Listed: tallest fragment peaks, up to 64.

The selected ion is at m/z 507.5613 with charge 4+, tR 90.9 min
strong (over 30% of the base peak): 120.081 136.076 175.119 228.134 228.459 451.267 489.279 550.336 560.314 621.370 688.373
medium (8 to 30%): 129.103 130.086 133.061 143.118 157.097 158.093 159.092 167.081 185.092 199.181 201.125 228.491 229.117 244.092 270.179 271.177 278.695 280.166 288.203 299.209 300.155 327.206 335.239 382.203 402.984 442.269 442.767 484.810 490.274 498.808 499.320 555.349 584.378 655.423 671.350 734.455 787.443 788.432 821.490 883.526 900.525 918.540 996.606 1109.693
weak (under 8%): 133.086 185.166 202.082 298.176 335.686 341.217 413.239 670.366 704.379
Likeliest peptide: KKDVILADLLPSLAVYLR [very strong, 99%]
Chemical formula: C95H163N23O25
Calculated monoisotopic mass: 2026.2190 Da
Mass error: -1.5 ppm
Matched intensity: 41%
Bonds covered: 12 of 17
Peaks accounted for:
ion	m/z
b2++	129.103
imm(Y)	136.076
y1-NH3	158.093
y1	175.119
y2-NH3	271.177
internal-LPS-H2O	280.166
y2	288.203
internal-LPS	298.176
internal-LAD	300.155
internal-ILAD	413.239
b8++	442.269
b8++ isotope	442.767
y3	451.267
b9++	498.808
y4	550.336
b10++	555.349
b5	584.378
y5	621.370
y6	734.455
y7	821.490
b8	883.526
y8-H2O	900.525
y8	918.540
b9	996.606
b10	1109.693

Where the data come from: The analysed material came from Homo sapiens. Sample details: strain: HEK-293T; material: nuclear extract; extract: mNeonGreen-Trap immunoprecipitation. Proteins were digested with trypsin. For these measurements the instrument was Orbitrap Exploris 480 and fragmentation was done by HCD.